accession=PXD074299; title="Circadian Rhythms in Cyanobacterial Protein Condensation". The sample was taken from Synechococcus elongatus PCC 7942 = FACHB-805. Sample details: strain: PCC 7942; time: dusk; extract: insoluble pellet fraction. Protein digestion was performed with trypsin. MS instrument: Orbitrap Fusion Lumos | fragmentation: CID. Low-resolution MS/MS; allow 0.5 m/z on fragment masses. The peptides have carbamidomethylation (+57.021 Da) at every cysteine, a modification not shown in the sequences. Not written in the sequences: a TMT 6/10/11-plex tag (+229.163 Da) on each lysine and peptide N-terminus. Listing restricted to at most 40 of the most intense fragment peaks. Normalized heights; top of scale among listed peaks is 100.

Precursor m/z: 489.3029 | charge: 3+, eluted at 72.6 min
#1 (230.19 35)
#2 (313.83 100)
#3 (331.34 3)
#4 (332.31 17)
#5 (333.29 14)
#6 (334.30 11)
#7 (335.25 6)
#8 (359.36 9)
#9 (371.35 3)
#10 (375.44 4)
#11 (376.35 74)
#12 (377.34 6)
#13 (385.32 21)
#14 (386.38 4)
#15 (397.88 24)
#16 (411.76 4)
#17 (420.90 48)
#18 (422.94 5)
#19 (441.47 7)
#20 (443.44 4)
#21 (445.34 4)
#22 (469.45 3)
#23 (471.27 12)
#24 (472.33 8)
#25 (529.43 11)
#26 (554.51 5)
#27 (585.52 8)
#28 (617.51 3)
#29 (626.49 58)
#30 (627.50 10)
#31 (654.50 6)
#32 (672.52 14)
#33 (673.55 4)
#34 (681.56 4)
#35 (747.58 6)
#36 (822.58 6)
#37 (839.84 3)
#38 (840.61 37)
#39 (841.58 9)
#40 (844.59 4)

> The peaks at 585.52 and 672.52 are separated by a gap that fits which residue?
The distance between the peaks is 87.00, which fits the residue mass of serine (S), 87.03.

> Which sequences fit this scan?
#1 LIESPAPGIIAR (99%)

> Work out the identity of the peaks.
y6^2 = 313.83, y3 = 359.36, b5^2 = 385.32, y8^2 = 397.88, b6^2 = 420.90, y9^2 = 441.47, b7^2 = 469.45, y5 = 529.43, b9^2 = 554.51, b3 = 585.52, y6 = 626.49, y6 M+1 = 627.50, b4-H2O = 654.50, b4 = 672.52, b4 M+1 = 673.55, b6-H2O = 822.58, b6 = 840.61, b6 M+1 = 841.58